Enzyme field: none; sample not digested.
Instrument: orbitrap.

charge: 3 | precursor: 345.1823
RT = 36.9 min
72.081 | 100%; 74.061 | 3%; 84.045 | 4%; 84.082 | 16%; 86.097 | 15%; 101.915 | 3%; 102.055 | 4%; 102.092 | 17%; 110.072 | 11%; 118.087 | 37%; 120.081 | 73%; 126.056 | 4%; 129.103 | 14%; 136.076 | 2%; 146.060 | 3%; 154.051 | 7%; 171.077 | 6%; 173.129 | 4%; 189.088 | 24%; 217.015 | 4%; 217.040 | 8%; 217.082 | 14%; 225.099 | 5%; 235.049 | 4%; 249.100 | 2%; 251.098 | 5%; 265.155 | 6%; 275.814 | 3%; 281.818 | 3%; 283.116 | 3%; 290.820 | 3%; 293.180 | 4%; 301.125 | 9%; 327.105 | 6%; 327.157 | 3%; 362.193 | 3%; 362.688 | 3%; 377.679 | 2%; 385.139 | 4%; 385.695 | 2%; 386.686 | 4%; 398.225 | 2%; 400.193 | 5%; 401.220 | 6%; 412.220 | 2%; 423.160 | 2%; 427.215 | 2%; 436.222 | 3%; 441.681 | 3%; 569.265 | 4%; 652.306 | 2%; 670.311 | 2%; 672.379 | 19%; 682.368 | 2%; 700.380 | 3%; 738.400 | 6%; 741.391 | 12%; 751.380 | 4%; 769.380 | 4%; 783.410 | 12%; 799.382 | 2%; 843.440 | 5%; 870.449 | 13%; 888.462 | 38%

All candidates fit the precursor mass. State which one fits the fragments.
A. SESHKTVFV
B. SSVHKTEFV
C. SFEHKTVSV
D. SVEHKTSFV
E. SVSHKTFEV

A. Looking at matched b and y ions, we get 6 for A, 3 for B, 1 for C, 3 for D and 1 for E.

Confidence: 99%
Ions assigned: {"y1": 118.09, "y2": 265.16, "b2": 217.08, "b5": 569.27, "b6": 670.31, "b7": 769.38, "b4-H2O": 423.16, "b6-H2O": 652.31, "b7-H2O": 751.38, "a2": 189.09, "a7": 741.39, "internal SH": 225.10, "V immonium": 72.08, "T immonium": 74.06, "E-H2O immonium": 84.05, "K-NH3 immonium": 84.08, "E immonium": 102.06, "H immonium": 110.07, "F immonium": 120.08}